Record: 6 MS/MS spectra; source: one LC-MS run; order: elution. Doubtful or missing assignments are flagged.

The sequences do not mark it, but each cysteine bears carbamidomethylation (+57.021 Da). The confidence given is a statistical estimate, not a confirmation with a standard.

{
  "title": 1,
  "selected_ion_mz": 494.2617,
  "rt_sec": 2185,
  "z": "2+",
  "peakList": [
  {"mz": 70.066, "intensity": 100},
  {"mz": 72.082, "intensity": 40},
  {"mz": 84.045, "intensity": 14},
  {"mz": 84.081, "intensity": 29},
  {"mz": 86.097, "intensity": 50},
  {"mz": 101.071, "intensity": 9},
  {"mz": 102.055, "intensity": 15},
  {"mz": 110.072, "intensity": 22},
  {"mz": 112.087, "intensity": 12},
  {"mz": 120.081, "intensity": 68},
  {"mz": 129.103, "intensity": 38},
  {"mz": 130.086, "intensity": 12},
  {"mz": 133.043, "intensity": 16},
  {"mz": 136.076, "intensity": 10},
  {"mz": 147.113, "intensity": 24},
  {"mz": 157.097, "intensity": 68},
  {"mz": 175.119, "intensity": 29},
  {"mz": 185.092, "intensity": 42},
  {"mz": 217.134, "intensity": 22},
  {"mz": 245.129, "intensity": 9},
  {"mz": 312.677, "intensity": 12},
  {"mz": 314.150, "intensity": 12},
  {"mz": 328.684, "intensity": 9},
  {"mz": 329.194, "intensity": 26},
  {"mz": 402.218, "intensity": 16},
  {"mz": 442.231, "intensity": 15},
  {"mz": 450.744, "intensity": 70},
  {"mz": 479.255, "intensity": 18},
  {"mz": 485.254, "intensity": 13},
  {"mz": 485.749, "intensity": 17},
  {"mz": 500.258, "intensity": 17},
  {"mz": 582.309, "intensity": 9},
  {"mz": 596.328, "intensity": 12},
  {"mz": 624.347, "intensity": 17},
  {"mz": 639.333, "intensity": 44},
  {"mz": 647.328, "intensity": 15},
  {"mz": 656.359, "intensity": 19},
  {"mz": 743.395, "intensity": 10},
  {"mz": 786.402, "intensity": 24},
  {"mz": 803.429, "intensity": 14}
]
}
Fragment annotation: 175.119 [y1], 329.194 [y3], 656.359 [y7], 328.684 [y7^2], 803.429 [y8], 402.218 [y8^2], 450.744 [y9^2], 185.092 [b2], 582.309 [y6-17], 639.333 [y7-17], 786.402 [y8-17], 442.231 [y9-17^2], 314.150 [b3-18], 157.097 [a2], 485.254 [prec-18^2], 485.749 [prec-17^2], 217.134 [int(PF-28)], 245.129 [int(PF)], 70.066 [imm. P], 112.087 [imm. R-17], 120.081 [imm. F]
Assignment: SPFGGGRPGR
Est. probability: 0.80
Runners-up: none in contention

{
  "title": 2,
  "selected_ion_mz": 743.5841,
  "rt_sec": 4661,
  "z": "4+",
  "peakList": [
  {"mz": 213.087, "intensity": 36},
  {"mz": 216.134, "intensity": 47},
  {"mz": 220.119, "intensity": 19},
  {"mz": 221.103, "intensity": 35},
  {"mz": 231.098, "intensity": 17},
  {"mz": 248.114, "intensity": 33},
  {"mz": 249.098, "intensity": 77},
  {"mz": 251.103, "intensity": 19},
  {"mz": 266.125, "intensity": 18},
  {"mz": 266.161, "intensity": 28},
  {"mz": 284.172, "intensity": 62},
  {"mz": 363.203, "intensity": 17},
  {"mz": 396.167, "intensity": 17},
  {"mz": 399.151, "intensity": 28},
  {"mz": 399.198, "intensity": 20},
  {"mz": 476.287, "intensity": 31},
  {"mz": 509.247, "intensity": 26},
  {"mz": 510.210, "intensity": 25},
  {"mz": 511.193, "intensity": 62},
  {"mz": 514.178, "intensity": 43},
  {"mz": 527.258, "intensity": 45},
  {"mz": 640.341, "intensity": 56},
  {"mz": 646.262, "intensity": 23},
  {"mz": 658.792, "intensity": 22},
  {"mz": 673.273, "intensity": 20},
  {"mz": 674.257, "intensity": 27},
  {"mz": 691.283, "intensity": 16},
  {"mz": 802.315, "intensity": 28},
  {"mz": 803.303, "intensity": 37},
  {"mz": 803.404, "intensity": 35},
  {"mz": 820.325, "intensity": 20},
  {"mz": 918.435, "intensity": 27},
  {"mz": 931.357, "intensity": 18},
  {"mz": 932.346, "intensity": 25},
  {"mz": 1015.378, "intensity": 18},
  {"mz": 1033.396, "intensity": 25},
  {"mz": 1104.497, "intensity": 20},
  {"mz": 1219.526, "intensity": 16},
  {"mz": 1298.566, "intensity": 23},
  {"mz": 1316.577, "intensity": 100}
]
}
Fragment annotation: -
Assignment: no reliable match

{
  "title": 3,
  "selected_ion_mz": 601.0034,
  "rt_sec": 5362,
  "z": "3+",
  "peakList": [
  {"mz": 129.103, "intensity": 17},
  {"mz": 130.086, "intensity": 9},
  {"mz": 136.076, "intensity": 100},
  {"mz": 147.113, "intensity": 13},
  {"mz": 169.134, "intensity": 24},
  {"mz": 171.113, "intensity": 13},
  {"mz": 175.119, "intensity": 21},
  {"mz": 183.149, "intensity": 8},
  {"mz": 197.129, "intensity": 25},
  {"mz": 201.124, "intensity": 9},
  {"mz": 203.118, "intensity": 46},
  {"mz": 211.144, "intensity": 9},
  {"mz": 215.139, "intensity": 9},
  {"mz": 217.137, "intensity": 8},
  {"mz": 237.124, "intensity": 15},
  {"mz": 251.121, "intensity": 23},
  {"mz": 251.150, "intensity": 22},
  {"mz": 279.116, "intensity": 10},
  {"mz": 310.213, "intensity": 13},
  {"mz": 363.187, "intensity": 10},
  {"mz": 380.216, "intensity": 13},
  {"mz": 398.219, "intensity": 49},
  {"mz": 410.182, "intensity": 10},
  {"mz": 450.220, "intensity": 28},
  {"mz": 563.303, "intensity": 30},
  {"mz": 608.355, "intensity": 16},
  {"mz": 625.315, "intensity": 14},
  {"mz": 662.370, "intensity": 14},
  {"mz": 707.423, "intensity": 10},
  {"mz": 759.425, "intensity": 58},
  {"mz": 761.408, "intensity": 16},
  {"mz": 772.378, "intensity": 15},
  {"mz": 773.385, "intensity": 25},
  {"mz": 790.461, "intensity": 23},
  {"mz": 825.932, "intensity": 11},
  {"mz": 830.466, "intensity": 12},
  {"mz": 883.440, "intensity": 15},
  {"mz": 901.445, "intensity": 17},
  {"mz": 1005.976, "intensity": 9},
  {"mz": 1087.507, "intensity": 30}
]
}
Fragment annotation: 147.113 [y1], 363.187 [y3], 450.220 [y4], 563.303 [y5], 662.370 [y6], 759.425 [y7], 380.216 [y7^2], 830.466 [y8], 251.150 [b2], 398.219 [b3], 608.355 [b5], 707.423 [b6], 129.103 [y1-18], 130.086 [y1-17], 790.461 [b7-18], 169.134 [int(PV-28)], 183.149 [int(PL-28)], 197.129 [int(PV)], 201.124 [int(VT)], 211.144 [int(PL)], 310.213 [int(PLV)], 136.076 [imm. Y]
Assignment: IHFPLVTYAPVISSEK
Est. probability: 0.99
Runners-up: none in contention
Mods: none; Theoretical neutral mass: 1799.9822 Da; Share of listed intensity explained: 62%; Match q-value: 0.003; Order taken from the database: I1-H2, P4-L5, T7-Y8, S14-E15

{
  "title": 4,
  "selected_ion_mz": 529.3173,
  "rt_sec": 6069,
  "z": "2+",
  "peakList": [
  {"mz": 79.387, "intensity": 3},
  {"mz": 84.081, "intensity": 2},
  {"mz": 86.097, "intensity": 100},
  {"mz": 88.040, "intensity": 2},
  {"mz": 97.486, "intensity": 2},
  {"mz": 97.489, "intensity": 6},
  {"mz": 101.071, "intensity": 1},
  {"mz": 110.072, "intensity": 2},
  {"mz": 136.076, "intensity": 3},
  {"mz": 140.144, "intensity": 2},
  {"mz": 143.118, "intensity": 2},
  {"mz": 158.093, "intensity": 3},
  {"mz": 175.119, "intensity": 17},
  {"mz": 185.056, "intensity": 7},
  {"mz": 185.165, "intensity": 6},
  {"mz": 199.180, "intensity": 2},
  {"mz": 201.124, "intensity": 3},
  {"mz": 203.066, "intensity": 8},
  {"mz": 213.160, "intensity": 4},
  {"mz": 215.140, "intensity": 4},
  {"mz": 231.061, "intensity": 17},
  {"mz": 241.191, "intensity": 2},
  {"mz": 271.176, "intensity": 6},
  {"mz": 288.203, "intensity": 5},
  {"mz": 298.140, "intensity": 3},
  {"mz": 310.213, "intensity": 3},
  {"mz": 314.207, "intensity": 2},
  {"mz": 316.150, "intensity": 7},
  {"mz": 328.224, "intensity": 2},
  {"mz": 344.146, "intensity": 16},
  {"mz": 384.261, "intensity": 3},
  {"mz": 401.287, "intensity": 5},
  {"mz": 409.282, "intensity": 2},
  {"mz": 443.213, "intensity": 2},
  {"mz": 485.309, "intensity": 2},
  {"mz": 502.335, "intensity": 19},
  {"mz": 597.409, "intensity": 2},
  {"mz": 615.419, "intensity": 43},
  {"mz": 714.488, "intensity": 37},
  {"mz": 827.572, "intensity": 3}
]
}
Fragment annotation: 175.119 [y1], 288.203 [y2], 401.287 [y3], 615.419 [y5], 714.488 [y6], 827.572 [y7], 231.061 [b2], 344.146 [b3], 443.213 [b4], 158.093 [y1-17], 271.176 [y2-17], 384.261 [y3-17], 597.409 [y5-18], 88.040 [a1], 203.066 [a2], 316.150 [a3], 185.165 [int(IV-28)], 201.124 [int(VT)], 213.160 [int(IV)], 215.140 [int(TL)], 310.213 [int(TLL-18)], 314.207 [int(IVT)], 328.224 [int(TLL)], 86.097 [imm. L/I]
Assignment: DDIVTLLIR
Est. probability: 0.75
Runners-up: DDIVLTLIR (0.15)

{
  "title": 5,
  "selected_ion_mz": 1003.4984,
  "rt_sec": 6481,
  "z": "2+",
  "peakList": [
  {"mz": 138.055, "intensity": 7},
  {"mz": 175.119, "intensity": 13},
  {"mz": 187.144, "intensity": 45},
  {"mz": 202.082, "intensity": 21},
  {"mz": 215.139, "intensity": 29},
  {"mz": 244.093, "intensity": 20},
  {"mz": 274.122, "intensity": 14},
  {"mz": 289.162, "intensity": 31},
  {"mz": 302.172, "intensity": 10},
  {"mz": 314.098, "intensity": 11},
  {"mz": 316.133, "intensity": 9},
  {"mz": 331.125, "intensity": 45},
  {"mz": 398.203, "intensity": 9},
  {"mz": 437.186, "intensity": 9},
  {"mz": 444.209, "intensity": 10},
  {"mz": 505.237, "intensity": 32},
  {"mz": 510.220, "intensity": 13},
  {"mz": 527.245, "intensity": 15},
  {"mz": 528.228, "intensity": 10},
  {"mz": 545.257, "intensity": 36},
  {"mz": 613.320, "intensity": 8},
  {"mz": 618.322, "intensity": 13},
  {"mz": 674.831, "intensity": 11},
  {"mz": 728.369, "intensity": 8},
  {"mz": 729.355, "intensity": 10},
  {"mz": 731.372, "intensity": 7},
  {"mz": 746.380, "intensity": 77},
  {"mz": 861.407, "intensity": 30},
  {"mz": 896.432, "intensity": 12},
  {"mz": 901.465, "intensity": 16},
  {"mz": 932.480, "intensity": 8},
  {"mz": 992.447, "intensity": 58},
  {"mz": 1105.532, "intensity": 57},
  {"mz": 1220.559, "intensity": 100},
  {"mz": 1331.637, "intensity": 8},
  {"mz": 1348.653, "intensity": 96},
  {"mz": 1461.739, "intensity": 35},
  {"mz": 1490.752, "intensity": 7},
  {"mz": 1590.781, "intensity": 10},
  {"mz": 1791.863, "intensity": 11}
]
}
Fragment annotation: 175.119 [y1], 289.162 [y3], 505.237 [y5], 618.322 [y6], 746.380 [y7], 861.407 [y8], 992.447 [y9], 1105.532 [y10], 1220.559 [y11], 1348.653 [y12], 674.831 [y12^2], 1461.739 [y13], 731.372 [y13^2], 1590.781 [y14], 1791.863 [y16], 896.432 [y16^2], 215.139 [b2], 302.172 [b3], 545.257 [b5], 901.465 [b8], 728.369 [y7-18], 729.355 [y7-17], 1331.637 [y12-17], 398.203 [b4-18], 527.245 [b5-18], 528.228 [b5-17], 187.144 [a2], 202.082 [int(SN)], 244.093 [int(NE)], 331.125 [int(SNE)], 444.209 [int(LSNE)]
Assignment: TLSNEIKDIMDQISEGGR
Est. probability: 0.99
Runners-up: none in contention
Mods: none; Theoretical neutral mass: 2004.9786 Da; Share of listed intensity explained: 91%; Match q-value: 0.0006; Order taken from the database: T1-L2, S14-E15

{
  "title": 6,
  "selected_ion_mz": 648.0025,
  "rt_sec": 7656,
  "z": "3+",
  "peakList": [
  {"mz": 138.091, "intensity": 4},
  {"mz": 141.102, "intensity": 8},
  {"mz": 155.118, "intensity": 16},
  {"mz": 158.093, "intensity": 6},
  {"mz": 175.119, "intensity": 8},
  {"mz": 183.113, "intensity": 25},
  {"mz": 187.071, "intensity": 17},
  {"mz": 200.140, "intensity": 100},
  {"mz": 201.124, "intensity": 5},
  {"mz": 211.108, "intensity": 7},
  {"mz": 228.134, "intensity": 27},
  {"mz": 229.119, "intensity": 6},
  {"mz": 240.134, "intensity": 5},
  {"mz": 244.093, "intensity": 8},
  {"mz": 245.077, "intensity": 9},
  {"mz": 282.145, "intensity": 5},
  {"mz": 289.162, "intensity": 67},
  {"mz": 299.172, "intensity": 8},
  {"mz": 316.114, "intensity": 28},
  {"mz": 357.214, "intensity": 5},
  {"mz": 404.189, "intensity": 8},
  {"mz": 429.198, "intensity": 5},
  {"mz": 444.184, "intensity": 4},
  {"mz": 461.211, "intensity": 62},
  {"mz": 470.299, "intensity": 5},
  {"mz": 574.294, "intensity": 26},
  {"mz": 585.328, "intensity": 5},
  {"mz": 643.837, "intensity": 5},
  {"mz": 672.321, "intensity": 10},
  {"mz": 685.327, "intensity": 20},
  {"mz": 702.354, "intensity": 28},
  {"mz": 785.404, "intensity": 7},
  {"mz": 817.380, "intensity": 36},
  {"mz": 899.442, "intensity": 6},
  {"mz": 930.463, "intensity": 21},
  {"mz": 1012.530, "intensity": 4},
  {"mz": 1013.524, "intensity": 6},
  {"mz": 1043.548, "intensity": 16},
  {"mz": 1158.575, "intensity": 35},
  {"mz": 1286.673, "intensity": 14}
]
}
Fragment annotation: 175.119 [y1], 289.162 [y3], 404.189 [y4], 461.211 [y5], 574.294 [y6], 702.354 [y7], 817.380 [y8], 930.463 [y9], 1043.548 [y10], 1158.575 [y11], 1286.673 [y12], 643.837 [y12^2], 228.134 [b2], 299.172 [b3], 899.442 [b8], 1012.530 [b9], 158.093 [y1-17], 444.184 [y5-17], 685.327 [y7-17], 211.108 [b2-17], 282.145 [b3-17], 200.140 [a2], 187.071 [int(AD)], 201.124 [int(DL-28)], 229.119 [int(DL)], 244.093 [int(DQ)], 245.077 [int(DE)], 316.114 [int(ADE)], 357.214 [int(IKD)], 429.198 [int(LADE)], 470.299 [int(IKDL)]
Assignment: NLADEIKDLLDQLGDGGR
Est. probability: 0.99
Runners-up: none in contention
Mods: none; Theoretical neutral mass: 1940.9803 Da; Share of listed intensity explained: 88%; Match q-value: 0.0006; Order taken from the database: N1-L2, D4-I6

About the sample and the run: Single copepods were homogenised and sonicated in SDS buffer, reduced and alkylated, then digested with trypsin on S-trap columns. Label-free LC-MS/MS used in-house C18 columns, a 120 min gradient and a Q Exactive Plus, with triplicate injections. Sample details: organism: Pleuromamma xiphias; material: whole body (single copepod); setting: open ocean, subtropical Atlantic, plankton tow. Proteins were cut into peptides with trypsin. Fragmentation | HCD.